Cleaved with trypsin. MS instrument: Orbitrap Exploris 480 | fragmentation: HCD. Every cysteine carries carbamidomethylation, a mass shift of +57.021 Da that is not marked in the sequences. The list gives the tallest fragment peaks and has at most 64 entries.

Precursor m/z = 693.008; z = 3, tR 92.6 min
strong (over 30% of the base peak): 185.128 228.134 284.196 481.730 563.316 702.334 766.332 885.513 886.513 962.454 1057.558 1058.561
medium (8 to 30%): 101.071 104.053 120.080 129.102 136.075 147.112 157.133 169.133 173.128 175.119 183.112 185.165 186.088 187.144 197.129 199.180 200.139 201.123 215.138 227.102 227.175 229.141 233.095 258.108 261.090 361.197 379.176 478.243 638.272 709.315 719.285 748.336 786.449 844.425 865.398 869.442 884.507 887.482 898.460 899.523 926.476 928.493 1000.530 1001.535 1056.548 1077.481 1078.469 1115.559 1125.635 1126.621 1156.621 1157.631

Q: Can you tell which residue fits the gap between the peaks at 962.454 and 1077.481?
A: The distance between the peaks is 115.027, which fits the residue mass of aspartate (D), 115.027.

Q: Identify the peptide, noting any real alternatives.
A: IAVISNDSSIDPVGACVGM(ox)R
Conf.: confident, 99%

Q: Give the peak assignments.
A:
* 104.053 = Imm-M
* 157.133 = a2
* 175.119 = y1
* 185.128 = b2
* 228.134 = internal-VGA
* 284.196 = b3
* 379.176 = y3
* 478.243 = y4
* 481.730 = y9++
* 638.272 = y5
* 702.334 = y7-CH4SO
* 709.315 = y6
* 766.332 = y7
* 865.398 = y8
* 869.442 = b9-H2O
* 898.460 = y9-CH4SO
* 962.454 = y9
* 1000.530 = b10
* 1001.535 = b10 13C
* 1077.481 = y10
* 1115.559 = b11

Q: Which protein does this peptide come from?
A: Transcription termination/antitermination protein NusA (nusA, Q1MN37, Rhizobium johnstonii), residues 240 to 259; it is shared, with other genes numbering 1.

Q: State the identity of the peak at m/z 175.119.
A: Identity of m/z 175.119: y1 - the last residue (R), charge 1+.

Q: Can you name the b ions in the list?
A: b2, b3, b10 and b11.